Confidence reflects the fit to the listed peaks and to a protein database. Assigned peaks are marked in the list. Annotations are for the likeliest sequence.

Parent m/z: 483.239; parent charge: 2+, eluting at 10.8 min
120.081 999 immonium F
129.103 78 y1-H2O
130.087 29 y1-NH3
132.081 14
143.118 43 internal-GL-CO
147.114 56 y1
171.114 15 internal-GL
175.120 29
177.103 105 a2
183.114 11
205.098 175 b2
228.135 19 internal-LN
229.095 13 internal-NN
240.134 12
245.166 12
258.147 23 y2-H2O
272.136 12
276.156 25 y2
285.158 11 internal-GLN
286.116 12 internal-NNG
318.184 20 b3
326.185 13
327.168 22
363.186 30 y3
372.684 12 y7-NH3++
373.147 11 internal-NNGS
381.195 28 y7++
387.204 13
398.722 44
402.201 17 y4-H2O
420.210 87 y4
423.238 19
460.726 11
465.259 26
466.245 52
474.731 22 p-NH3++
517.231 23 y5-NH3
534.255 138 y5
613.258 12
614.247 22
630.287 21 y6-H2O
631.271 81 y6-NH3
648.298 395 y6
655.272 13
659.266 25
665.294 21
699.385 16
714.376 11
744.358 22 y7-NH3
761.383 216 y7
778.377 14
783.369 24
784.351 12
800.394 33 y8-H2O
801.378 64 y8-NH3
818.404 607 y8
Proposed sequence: FGLNNGSEK
Probability correct: 99%
Mods: none
Intensity explained: 88%
Backbone bonds with an ion: 8 of 8
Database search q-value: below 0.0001
Protein: RNA polymerase sigma factor (DEACI_0181, A0A8S0X6Y0)
Taxon: Acididesulfobacillus acetoxydans
Order taken from the database: none

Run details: The sample originates from Acididesulfobacillus acetoxydans. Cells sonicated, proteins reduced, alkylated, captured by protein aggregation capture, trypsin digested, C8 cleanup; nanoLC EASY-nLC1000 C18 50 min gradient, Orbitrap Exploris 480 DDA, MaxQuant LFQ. Sample details: strain: DSM 29876; material: cells; medium: anoxic basal medium with glycerol and yeast extract; time: mid-exponential phase; treatment: nitrate as electron acceptor (20 mM nitrate). The digestion used trypsin. Instrument: Orbitrap Exploris 480; fragmentation: HCD.